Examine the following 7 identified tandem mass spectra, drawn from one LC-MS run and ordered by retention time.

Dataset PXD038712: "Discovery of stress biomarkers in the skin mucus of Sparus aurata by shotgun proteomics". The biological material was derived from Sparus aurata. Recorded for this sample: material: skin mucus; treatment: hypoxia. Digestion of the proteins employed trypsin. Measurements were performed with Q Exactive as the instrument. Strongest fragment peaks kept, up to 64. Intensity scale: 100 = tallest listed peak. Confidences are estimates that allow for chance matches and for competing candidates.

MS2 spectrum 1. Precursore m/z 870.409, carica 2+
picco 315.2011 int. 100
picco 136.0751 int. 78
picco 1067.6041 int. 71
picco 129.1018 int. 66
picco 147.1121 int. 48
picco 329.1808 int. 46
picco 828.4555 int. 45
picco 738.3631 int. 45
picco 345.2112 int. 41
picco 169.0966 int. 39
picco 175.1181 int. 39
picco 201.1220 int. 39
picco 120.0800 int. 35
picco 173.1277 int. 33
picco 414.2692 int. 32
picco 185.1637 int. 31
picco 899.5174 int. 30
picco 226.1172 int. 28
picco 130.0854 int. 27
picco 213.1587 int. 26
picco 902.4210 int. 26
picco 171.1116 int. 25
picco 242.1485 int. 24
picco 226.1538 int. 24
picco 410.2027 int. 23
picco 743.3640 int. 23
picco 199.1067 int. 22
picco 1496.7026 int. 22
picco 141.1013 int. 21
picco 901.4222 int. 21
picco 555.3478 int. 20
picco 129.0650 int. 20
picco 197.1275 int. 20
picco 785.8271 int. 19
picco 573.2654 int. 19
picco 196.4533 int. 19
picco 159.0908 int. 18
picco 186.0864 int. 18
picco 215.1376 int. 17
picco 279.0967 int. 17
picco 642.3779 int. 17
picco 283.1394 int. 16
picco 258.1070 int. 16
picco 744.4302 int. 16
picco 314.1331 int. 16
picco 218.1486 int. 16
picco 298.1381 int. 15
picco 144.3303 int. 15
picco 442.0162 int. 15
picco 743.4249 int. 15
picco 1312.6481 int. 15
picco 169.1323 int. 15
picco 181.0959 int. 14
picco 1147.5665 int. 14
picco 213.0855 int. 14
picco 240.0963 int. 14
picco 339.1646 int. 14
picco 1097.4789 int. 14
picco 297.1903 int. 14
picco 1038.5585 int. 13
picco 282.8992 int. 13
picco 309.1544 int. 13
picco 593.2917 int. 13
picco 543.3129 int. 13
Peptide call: YDNSGM[Oxidation]QVWVEVPAK selected as M+1
Probability: 95%
Alternatives: none in contention
Monoisotopic mass: 1737.8032 Da
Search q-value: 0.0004
Protein: START domain-containing protein 10 (stard14, A0A671UNT3)
Neutral mass: 1738.803 Da (M+1 peak)
Identified fragments:
* 147.11 = y1
* 218.15 = y2
* 315.20 = y3
* 414.27 = y4
* 543.31 = y5
* 642.38 = y6
* 828.46 = y7
* 279.10 = b2
* 129.10 = y1-H2O
* 130.09 = y1-NH3
* 201.12 = y2-NH3
* 297.19 = y3-H2O
* 1038.56 = y9-NH3
* 136.08 = imm. Y
* 159.09 = imm. W

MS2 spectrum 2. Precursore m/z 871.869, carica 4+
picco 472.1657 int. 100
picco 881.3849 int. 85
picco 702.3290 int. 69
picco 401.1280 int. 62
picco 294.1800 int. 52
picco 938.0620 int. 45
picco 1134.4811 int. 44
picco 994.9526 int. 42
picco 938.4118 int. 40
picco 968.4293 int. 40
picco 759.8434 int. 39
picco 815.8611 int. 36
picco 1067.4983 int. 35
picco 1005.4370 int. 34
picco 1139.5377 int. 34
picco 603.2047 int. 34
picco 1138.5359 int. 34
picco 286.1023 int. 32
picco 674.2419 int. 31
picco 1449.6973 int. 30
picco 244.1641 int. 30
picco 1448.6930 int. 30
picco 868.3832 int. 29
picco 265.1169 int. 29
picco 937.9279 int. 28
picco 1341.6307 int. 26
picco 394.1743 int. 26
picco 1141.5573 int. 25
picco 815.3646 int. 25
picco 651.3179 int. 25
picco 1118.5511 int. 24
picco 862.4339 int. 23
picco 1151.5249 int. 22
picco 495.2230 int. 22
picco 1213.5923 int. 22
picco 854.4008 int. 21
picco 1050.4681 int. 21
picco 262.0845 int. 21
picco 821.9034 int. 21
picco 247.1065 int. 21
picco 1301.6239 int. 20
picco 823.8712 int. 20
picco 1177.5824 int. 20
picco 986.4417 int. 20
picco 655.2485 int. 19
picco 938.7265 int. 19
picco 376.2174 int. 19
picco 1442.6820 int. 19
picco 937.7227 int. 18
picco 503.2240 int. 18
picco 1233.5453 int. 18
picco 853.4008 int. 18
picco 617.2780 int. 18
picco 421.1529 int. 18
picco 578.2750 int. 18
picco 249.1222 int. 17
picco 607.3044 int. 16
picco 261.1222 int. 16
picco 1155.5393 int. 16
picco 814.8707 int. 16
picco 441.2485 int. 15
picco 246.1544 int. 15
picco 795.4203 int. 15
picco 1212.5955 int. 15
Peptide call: YTFTC[Carbamidomethyl]PYC[Carbamidomethyl]NC[Carbamidomethyl]QNLDQDGLVEHC[Carbamidomethyl]TSHHAR selected as M+1
Probability: 95%
Alternatives: none in contention
Monoisotopic mass: 3482.4285 Da
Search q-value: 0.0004
Protein: E3 ubiquitin-protein ligase RNF114 (RNF114, A0A671WF75)
Neutral mass: 3483.447 Da (M+1 peak)
Identified fragments:
* 246.15 = y2
* 607.30 = y5
* 868.38 = y7
* 1005.44 = y8
* 503.22 = y8(2+)
* 1134.48 = y9
* 1233.55 = y10
* 617.28 = y10(2+)
* 702.33 = y12(2+)
* 759.84 = y13(2+)
* 823.87 = y14(2+)
* 881.38 = y15(2+)
* 937.93 = y16(2+)
* 994.95 = y17(2+)
* 937.72 = y23(3+)
* 265.12 = b2
* 814.87 = y14-H2O(2+)
* 815.36 = y14-NH3(2+)
* 986.44 = y17-NH3(2+)
* 1050.47 = y18-NH3(2+)
* 247.11 = b2-H2O
* 394.17 = b3-H2O
* 495.22 = b4-H2O
* 655.25 = b5-H2O
* 421.15 = C[Carbamidomethyl]PY internal
* 815.86 = y14-NH3(2+) M+1
* 938.06 = y23(3+) M+1

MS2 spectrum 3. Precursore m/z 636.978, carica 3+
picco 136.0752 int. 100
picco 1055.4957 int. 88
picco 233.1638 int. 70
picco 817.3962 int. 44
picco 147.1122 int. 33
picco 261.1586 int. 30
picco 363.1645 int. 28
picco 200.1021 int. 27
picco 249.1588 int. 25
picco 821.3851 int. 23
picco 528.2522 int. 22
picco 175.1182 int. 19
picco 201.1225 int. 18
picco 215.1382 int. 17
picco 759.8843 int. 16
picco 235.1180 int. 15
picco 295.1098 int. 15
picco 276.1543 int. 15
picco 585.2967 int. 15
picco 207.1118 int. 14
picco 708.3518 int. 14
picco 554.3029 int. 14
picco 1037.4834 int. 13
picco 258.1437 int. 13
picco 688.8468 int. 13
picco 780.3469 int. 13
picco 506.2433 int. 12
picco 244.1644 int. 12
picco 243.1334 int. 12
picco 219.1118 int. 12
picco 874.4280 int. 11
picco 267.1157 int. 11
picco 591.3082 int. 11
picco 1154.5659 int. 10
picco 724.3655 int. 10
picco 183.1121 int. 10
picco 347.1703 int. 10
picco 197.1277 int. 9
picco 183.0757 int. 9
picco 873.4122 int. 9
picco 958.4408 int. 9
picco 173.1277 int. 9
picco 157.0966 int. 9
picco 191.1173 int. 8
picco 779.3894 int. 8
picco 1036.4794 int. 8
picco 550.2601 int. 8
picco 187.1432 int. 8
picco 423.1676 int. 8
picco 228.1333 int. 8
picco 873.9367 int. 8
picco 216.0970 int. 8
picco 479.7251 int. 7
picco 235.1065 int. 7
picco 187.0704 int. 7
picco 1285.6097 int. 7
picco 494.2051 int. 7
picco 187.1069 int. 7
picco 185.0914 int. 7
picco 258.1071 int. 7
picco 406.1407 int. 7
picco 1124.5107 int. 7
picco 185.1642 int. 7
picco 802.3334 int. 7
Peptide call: IFAQYMVPHSLDTEEK selected as M+1
Probability: 98%
Alternatives: none in contention
Monoisotopic mass: 1906.9135 Da
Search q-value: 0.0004
Protein: PDS5 cohesin associated factor A (PDS5A, A0A671TFZ7)
Neutral mass: 1907.912 Da (M+1 peak)
Identified fragments:
* 147.11 = y1
* 276.15 = y2
* 506.24 = y4
* 821.39 = y7
* 958.44 = y8
* 479.73 = y8(2+)
* 1055.50 = y9
* 528.25 = y9(2+)
* 1154.57 = y10
* 1285.61 = y11
* 261.16 = b2
* 258.14 = y2-H2O
* 1037.48 = y9-H2O
* 780.35 = y13-NH3(2+)
* 233.16 = a2
* 173.13 = SL-CO internal
* 183.11 = SL-H2O internal
* 191.12 = FA-CO internal
* 197.13 = VP internal
* 200.10 = AQ internal
* 201.12 = SL internal
* 219.11 = FA internal
* 235.12 = PH internal
* 267.12 = YM-CO internal
* 295.11 = YM internal
* 347.17 = FAQ internal
* 363.16 = AQY internal
* 423.17 = QYM internal
* 494.21 = AQYM internal
* 550.26 = PHSLD internal
* 136.08 = imm. Y

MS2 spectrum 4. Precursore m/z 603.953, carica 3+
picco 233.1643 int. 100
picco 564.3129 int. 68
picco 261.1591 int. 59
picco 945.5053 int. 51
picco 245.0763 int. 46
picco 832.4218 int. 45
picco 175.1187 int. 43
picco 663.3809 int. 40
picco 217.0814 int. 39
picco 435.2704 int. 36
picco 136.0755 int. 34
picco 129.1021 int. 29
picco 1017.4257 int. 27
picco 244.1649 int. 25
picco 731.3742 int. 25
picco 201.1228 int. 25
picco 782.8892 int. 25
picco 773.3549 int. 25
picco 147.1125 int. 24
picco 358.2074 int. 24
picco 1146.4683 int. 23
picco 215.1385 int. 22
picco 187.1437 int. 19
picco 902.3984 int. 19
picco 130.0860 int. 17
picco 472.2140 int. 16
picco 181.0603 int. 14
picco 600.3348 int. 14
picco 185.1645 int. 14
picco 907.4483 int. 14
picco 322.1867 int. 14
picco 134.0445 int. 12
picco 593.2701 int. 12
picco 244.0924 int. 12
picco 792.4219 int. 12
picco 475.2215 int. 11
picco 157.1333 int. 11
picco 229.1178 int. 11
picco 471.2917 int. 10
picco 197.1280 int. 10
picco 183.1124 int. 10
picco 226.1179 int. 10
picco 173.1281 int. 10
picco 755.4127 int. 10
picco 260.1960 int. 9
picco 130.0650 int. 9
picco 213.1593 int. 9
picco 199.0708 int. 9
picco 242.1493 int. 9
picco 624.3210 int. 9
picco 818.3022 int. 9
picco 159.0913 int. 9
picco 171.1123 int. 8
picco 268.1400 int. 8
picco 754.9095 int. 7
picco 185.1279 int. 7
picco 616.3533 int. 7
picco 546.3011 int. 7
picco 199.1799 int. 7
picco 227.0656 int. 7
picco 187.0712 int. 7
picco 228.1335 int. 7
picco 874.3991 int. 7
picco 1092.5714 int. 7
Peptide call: DEARPFGEDEVELFR selected as M+1
Probability: 99%
Alternatives: none in contention
Monoisotopic mass: 1807.8377 Da
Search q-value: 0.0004
Protein: Zgc:158403 (zgc:158403, A0A671XXT0)
Neutral mass: 1808.837 Da (M+1 peak)
Identified fragments:
* 175.12 = y1
* 322.19 = y2
* 435.27 = y3
* 564.31 = y4
* 663.38 = y5
* 792.42 = y6
* 907.45 = y7
* 782.89 = y13(2+)
* 245.08 = b2
* 472.21 = b4
* 773.35 = b7
* 902.40 = b8
* 1017.43 = b9
* 1146.47 = b10
* 546.30 = y4-H2O
* 227.07 = b2-H2O
* 217.08 = a2
* 874.40 = a8

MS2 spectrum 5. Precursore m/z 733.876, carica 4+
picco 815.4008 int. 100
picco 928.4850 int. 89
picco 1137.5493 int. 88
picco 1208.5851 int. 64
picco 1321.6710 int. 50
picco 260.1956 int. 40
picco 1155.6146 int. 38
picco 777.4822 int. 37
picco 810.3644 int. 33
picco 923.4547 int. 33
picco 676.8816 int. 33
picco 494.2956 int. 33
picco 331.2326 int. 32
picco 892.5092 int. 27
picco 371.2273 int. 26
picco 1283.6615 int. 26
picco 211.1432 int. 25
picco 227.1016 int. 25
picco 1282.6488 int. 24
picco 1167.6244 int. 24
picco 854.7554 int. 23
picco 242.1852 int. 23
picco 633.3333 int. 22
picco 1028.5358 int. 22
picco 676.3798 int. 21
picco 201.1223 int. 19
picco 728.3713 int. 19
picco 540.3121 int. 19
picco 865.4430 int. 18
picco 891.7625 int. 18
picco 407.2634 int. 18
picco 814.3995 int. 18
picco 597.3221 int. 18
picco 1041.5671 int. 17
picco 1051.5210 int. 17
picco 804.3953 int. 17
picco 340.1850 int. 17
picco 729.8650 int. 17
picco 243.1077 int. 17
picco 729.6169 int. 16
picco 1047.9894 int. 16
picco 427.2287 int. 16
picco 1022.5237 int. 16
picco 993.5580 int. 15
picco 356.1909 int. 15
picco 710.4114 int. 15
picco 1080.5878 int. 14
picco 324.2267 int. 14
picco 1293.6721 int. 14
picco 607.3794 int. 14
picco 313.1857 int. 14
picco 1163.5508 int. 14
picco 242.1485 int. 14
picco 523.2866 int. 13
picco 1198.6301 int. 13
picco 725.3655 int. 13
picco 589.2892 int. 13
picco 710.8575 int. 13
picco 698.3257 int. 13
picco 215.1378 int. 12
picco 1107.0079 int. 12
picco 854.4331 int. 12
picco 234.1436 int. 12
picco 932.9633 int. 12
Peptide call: KIEPELKDDSAVTSHDSSTN[Deamidated]GLISFLK
Probability: 99%
Alternatives: none in contention
Monoisotopic mass: 2931.4713 Da
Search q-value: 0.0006
Protein: Glucose-6-phosphate isomerase (GPI, A0A671TJT3)
Neutral mass: 2931.475 Da
Identified fragments:
* 260.20 = y2
* 407.26 = y3
* 494.30 = y4
* 607.38 = y5
* 777.48 = y7
* 892.51 = y8
* 993.56 = y9
* 1080.59 = y10
* 1167.62 = y11
* 1282.65 = y12
* 804.40 = y15(2+)
* 932.96 = y18(2+)
* 1047.99 = y20(2+)
* 854.76 = y24(3+)
* 242.19 = b2
* 371.23 = b3
* 597.32 = b5
* 710.41 = b6
* 589.29 = b16(3+)
* 1107.01 = b21(2+)
* 1163.55 = b22(2+)
* 891.76 = b25(3+)
* 1051.52 = b9-NH3
* 729.62 = p-NH3(4+)
* 340.19 = IEP internal
* 729.87 = p-NH3(4+) M+1
* 1283.66 = y12 M+1

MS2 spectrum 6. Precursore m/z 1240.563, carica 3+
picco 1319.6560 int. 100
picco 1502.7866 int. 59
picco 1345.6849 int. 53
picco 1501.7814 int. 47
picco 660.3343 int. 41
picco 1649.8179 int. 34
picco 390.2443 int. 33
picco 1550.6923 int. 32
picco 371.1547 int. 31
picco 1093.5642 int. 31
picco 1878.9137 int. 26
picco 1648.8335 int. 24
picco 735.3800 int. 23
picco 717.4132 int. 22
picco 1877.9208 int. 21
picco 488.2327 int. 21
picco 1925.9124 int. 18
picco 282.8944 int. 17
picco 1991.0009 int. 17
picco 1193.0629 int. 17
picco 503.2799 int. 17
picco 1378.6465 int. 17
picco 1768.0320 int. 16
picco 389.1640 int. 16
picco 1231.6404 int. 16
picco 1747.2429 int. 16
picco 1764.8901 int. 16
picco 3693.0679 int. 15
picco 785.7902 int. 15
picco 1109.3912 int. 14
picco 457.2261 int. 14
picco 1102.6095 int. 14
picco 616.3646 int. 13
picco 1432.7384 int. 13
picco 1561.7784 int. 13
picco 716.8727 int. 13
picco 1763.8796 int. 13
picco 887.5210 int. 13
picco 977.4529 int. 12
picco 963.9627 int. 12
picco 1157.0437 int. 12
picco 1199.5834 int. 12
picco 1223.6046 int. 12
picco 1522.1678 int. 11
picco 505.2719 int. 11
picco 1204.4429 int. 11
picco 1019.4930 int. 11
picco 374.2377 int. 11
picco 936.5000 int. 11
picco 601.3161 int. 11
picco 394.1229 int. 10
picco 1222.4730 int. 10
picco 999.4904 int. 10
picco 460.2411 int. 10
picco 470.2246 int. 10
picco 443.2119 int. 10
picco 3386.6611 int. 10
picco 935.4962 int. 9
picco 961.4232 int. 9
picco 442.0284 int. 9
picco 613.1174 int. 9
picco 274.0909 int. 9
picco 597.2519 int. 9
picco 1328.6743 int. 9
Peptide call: LIDDYGGDDEELAGGMAAGGYSELPEGTSIMVDSKR selected as M+1
Probability: 90%
Alternatives: none in contention
Monoisotopic mass: 3717.6662 Da
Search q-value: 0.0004
Protein: Purine rich element binding protein B (PURB, A0A671TQU0)
Neutral mass: 3718.667 Da (M+1 peak)
Identified fragments:
* 390.24 = y3
* 505.27 = y4
* 735.38 = y6
* 935.50 = y8
* 1093.56 = y10
* 1319.66 = y12
* 660.33 = y12(2+)
* 1432.74 = y13
* 716.87 = y13(2+)
* 1561.78 = y14
* 1648.83 = y15
* 1925.91 = y18
* 1157.04 = y23(2+)
* 457.23 = b4
* 1222.47 = b11
* 394.12 = DDY internal
* 443.21 = EELA internal
* 936.50 = y8 M+1

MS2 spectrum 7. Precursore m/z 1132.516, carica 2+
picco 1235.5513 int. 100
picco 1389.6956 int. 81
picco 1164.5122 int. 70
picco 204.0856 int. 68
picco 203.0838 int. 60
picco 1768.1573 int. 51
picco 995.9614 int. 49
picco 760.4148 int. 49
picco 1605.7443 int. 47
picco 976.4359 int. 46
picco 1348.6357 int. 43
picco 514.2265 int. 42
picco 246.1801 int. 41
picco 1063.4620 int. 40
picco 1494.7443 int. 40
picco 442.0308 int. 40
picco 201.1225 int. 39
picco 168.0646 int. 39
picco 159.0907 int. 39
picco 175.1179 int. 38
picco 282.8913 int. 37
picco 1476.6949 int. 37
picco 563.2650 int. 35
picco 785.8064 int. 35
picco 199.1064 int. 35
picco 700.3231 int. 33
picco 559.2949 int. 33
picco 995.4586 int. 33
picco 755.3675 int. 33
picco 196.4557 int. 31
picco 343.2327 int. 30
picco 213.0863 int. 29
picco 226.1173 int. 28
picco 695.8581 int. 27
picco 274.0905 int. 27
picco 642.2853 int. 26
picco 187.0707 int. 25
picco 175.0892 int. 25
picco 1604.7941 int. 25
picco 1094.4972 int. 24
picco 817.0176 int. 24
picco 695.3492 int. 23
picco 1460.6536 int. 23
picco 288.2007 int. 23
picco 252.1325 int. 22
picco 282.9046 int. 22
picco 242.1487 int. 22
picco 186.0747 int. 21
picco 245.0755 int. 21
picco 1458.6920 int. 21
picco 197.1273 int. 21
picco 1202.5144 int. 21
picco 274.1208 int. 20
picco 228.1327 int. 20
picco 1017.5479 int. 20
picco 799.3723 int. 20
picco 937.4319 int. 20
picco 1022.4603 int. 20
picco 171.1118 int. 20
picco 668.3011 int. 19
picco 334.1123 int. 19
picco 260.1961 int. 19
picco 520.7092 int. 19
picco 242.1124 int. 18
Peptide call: AMAPTWEQLATSFEHSDDVK selected as M+1
Probability: 99%
Alternatives: none in contention
Monoisotopic mass: 2262.0263 Da
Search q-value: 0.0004
Protein: protein disulfide-isomerase (TXNDC5, A0A671VRA8)
Neutral mass: 2263.017 Da (M+1 peak)
Identified fragments:
* 246.18 = y2
* 563.27 = y5
* 700.32 = y6
* 976.44 = y8
* 1063.46 = y9
* 1164.51 = y10
* 1235.55 = y11
* 1348.64 = y12
* 1476.69 = y13
* 1605.74 = y14
* 995.46 = y17(2+)
* 203.08 = b2
* 274.12 = b3
* 1458.69 = y13-H2O
* 1022.46 = y18-NH3(2+)
* 175.09 = a2
* 514.23 = PTWE internal
* 642.29 = PTWEQ internal
* 755.37 = PTWEQL internal
* 159.09 = imm. W
* 995.96 = y17(2+) M+1